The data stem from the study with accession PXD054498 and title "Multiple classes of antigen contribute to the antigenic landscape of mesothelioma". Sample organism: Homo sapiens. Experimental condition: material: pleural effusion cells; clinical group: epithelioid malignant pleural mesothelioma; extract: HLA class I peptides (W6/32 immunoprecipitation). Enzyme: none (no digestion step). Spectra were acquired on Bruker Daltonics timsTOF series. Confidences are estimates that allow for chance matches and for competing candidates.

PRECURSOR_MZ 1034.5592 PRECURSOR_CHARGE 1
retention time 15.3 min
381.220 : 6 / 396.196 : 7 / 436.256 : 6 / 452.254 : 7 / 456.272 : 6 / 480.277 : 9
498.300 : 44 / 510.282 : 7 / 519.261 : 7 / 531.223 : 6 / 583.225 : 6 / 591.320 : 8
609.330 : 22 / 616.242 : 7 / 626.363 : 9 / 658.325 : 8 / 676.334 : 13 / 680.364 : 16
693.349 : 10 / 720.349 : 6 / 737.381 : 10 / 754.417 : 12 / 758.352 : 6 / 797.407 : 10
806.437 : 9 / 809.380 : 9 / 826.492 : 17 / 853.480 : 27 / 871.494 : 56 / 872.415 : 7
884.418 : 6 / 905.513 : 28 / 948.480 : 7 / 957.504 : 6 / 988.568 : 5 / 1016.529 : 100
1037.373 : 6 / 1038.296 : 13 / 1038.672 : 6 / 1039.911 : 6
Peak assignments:
| m/z | ion |
|---|---|
| 693.349 | y6 |
| 806.437 | y7 +I |
| 905.513 | y8 +V |
| 498.300 | b4 |
| 626.363 | b5 +Q |
| 754.417 | b7 +AG |
| 853.480 | b8 +V |
| 676.334 | y6-NH3 |
| 609.330 | b5-NH3 |
| 680.364 | b6-NH3 |
| 737.381 | b7-NH3 |
| 1016.529 | parent-H2O |
First choice: EVIRQAGVY
P(correct): 0.99
Next best: nothing close
PTMs: none; Molecular formula: C46H75N13O14; Calculated monoisotopic mass: 1033.5556 Da; Precursor mass error: -3.6 ppm; Backbone bonds with an ion: 7 of 8; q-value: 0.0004; Source protein: Cytosolic 5'-nucleotidase 3A (NT5C3A, Q9H0P0); Position in protein: 212-220